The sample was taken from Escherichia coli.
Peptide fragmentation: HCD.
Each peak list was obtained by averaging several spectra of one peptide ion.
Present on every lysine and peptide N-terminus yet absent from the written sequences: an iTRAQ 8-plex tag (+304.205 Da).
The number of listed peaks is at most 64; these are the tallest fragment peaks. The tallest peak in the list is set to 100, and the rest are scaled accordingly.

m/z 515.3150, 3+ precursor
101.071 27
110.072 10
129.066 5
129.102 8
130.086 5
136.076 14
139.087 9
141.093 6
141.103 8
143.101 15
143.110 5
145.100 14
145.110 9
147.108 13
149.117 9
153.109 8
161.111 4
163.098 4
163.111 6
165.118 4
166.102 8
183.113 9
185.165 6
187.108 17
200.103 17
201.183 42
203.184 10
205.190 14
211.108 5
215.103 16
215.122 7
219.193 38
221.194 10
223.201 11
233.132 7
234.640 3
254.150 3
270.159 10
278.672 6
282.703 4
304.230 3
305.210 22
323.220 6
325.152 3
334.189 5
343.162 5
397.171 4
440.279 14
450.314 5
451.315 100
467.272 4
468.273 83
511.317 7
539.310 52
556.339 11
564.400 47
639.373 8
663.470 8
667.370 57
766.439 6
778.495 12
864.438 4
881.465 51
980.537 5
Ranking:
#1 YAQVDVIK: secure, 99%
Matched intensity: 60%
Bond coverage: 7 of 7
Protein match: Polyribonucleotide nucleotidyltransferase (pnp, P05055)
Order not shown by the fragments: none
Fragment annotation: y1 (451.315), b1 (468.273), b3 (667.370), b2 (539.310), b5 (881.465), y2 (564.400), imm. Q (101.071), tag ion (305.210), VD-28 internal (187.108), AQ internal (200.103), VD internal (215.103), imm. Y (136.076), a1 (440.279), y4 (778.495), y3 (663.470), a3 (639.373), a2 (511.317), b4 (766.439), b6 (980.537), QVD internal (343.162), b5-17 (864.438), y2^2 (282.703)